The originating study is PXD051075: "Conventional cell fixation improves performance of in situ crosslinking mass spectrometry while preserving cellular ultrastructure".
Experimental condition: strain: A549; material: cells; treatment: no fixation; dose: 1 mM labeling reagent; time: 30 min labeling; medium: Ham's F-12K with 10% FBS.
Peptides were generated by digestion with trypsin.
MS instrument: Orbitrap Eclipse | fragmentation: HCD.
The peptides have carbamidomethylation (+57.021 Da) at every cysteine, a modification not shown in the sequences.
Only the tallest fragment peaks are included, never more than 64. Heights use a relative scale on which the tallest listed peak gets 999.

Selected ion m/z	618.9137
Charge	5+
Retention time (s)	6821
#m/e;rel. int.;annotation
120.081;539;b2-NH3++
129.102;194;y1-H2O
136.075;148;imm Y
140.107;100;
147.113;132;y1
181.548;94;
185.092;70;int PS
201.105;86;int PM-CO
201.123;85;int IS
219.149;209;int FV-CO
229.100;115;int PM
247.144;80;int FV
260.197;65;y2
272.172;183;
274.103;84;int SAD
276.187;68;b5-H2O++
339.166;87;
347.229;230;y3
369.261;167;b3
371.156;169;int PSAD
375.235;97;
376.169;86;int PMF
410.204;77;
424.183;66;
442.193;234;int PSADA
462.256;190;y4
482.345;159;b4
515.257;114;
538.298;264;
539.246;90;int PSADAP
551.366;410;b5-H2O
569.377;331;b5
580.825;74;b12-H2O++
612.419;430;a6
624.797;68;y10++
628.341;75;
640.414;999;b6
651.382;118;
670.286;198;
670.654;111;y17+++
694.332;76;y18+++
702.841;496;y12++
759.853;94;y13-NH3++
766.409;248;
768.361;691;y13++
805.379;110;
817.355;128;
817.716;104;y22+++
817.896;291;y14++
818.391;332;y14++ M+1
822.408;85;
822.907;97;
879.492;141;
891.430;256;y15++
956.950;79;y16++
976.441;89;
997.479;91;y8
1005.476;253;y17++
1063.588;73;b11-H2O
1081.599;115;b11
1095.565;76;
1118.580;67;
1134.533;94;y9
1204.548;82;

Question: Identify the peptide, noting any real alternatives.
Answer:
#1 RVIISAPSADAPMFVMGVNHEKYDN(deam)SLK [98%]